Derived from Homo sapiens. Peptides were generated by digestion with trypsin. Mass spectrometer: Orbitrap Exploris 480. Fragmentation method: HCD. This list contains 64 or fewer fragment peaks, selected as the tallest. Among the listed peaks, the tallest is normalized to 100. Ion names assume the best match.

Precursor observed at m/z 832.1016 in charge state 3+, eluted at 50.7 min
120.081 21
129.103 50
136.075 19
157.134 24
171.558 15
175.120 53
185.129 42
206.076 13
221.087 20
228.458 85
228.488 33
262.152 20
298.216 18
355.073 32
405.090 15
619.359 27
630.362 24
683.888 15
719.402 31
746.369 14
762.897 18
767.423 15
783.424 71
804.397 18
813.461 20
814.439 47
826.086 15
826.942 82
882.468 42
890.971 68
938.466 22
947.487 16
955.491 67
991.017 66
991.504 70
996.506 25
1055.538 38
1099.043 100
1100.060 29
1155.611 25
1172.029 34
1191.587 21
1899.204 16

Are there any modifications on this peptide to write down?
No.

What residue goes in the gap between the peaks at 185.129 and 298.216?
The residue mass of leucine or isoleucine (L/I) is 113.084, which matches the gap of 113.087.

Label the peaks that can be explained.
157.134 is a2+; 175.120 is y1+; 185.129 is b2+; 298.216 is b3+; 619.359 is y12++; 683.888 is y13++; 719.402 is y14++; 783.424 is y16++; 826.086 is parent-H2O+++; 826.942 is y17++; 882.468 is y18-NH3++; 890.971 is y18++; 955.491 is y19++; 991.017 is y20++; 1055.538 is b22++; 1099.043 is y22++; 1155.611 is y23++

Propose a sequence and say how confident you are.
IAISEAEQSGAAEGTASVSPRPPIR (confidence 0.99)

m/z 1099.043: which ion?
It is y22++ at m/z 1099.043: the last 22 residues (SEAEQSGAAEGTASVSPRPPIR), charge 2+.

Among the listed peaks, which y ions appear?
y1, y12, y13, y14, y16, y17, y18, y19, y20, y22 and y23.